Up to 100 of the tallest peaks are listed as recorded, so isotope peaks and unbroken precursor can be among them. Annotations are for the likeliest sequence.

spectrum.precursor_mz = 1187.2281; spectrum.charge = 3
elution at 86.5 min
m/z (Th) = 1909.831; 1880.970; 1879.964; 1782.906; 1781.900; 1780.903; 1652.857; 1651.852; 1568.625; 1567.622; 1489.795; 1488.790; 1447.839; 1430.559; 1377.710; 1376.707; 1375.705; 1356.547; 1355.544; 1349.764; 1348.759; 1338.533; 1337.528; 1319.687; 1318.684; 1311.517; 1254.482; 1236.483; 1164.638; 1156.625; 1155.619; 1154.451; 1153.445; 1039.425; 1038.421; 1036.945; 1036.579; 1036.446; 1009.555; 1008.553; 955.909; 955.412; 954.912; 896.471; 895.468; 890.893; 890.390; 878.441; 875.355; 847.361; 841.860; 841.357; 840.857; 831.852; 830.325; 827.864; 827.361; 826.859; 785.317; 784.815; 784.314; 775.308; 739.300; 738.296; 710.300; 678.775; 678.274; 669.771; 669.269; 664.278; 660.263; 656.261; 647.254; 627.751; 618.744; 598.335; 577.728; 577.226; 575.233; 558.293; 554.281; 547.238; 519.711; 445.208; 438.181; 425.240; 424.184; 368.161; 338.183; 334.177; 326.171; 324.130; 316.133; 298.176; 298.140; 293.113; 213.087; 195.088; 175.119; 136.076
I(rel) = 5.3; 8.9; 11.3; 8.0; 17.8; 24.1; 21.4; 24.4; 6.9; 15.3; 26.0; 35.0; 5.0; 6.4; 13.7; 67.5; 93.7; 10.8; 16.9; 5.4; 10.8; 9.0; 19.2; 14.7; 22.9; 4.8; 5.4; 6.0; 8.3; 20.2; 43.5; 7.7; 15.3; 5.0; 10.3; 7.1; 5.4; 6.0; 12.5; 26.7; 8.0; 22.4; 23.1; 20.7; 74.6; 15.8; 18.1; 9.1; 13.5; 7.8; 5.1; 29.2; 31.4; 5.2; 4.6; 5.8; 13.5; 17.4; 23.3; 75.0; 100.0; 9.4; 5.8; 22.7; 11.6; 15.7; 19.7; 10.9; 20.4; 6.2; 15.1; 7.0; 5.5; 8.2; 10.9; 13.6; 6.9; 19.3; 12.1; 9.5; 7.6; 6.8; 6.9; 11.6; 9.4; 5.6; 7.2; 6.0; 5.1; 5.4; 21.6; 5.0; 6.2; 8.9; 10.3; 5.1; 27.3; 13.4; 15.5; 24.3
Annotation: 175.12 -> y1 +R, 338.18 -> y2 +Y, 598.34 -> y4 +FL, 895.47 -> y7 +PAE, 1008.55 -> y8 +L, 1155.62 -> y9 +F, 1318.68 -> y10 +Y, 1375.71 -> y11 +G, 1488.79 -> y12 +L, 1651.85 -> y13 +Y, 1780.90 -> y14 +E, 1879.96 -> y15 +V, 195.09 -> b2 +HG, 324.13 -> b3 +E, 575.23 -> b6 +GGH, 738.30 -> b7 +Y, 875.36 -> b8 +H, 1038.42 -> b9 +Y, 519.71 -> b9²⁺, 1153.45 -> b10 +D, 577.23 -> b10²⁺, 1254.48 -> b11 +T, 627.75 -> b11²⁺, 1355.54 -> b12 +T, 678.27 -> b12²⁺, 1567.62 -> b14 +PD, 784.31 -> b14²⁺, 840.86 -> b15²⁺ +I, 890.39 -> b16²⁺ +V, 954.91 -> b17²⁺ +E, 1036.45 -> b18²⁺ +Y, 878.44 -> y7-NH3, 1236.48 -> b11-H2O, 618.74 -> b11-H2O²⁺, 1337.53 -> b12-H2O, 669.27 -> b12-H2O²⁺, 775.31 -> b14-H2O²⁺, 831.85 -> b15-H2O²⁺, 547.24 -> a6, 710.30 -> a7, 847.36 -> a8, 213.09 -> internal PD, 293.11 -> internal EY, 298.14 -> internal PAE, 326.17 -> internal PDI, 334.18 -> internal YLG, 368.16 -> internal GYF, 425.24 -> internal PDIV, 445.21 -> internal PAEF, 554.28 -> internal PDIVE, 558.29 -> internal PAEFL, 136.08 -> Y immonium, 577.73 -> b10²⁺ iso1, 669.77 -> b12-H2O²⁺ iso1, 678.78 -> b12²⁺ iso1, 739.30 -> b7 iso1, 784.82 -> b14²⁺ iso1, 785.32 -> b14²⁺ iso2, 841.36 -> b15²⁺ iso1, 841.86 -> b15²⁺ iso2, 890.89 -> b16²⁺ iso1, 896.47 -> y7 iso1, 955.41 -> b17²⁺ iso1, 955.91 -> b17²⁺ iso2, 1009.56 -> y8 iso1, 1036.95 -> b18²⁺ iso1, 1039.43 -> b9 iso1, 1154.45 -> b10 iso1, 1156.63 -> y9 iso1, 1319.69 -> y10 iso1, 1338.53 -> b12-H2O iso1, 1356.55 -> b12 iso1, 1376.71 -> y11 iso1, 1377.71 -> y11 iso2, 1489.80 -> y12 iso1, 1568.63 -> b14 iso1, 1652.86 -> y13 iso1, 1781.90 -> y14 iso1, 1782.91 -> y14 iso2, 1880.97 -> y15 iso1
Sequence: HGEGGHYHYDTTPDIVEYLGYFLPAEFLYR (firm)
PTMs: none | Formula: C168H227N39O48 | Theoretical neutral mass: 3558.6521 Da | Matched intensity: 90% | Backbone bonds with an ion: 22 of 29 | Species: Homo sapiens

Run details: Sample organism: Homo sapiens. Conditions of this sample: clinical group: histologically normal; time: fetal; material: gut; extract: SDS-PAGE gel protein fractionation; method: gel fractionation, LTQ Orbitrap Velos; fraction: 16. The digesting enzyme was trypsin. MS/MS fragmentation: HCD.